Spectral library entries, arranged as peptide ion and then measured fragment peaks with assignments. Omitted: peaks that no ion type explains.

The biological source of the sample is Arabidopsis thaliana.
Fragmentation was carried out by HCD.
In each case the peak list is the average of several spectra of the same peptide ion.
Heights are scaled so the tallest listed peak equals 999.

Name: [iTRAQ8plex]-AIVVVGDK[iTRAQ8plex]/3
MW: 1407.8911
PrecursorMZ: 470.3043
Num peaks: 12
305.211 130 whole tag
348.258 51 a1
376.248 910 b1
451.316 586 y1
461.337 167 a2
489.333 999 b2
560.406 57 a3
566.345 102 y2
588.402 562 b3
623.364 205 y3
687.471 91 b4
722.430 41 y4
Confidence: high, 99%

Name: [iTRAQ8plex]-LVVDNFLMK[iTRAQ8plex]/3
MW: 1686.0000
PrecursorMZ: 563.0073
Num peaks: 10
104.052 72 immonium M
305.209 180 whole tag
390.296 107 a1
418.292 999 b1
451.314 529 y1
517.360 744 b2
582.354 300 y2
616.429 194 b3
731.455 430 b4
845.496 329 b5
Confidence: high, 99%

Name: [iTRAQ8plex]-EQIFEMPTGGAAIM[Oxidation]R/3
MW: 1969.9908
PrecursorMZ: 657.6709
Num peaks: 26
101.070 76 immonium Q
102.055 100 immonium E
104.053 190 immonium M
158.092 83 y1-NH3
171.112 166 PT-CO internal
175.119 418 y1
199.107 69 PT internal
257.124 76 GGAA internal
277.118 116 FE internal
434.251 492 b1
442.276 67 y4-CH4SO
455.225 77 PTGGAA internal
534.314 128 a2
562.310 999 b2
570.336 87 y6-CH4SO
627.357 335 y7-CH4SO
647.401 180 a3
675.395 528 b3
691.357 92 y7
728.404 336 y8-CH4SO
792.401 68 y8
794.468 63 a4
822.462 191 b4
825.457 603 y9-CH4SO
889.458 53 y9
951.506 177 b5
Confidence: high, 98%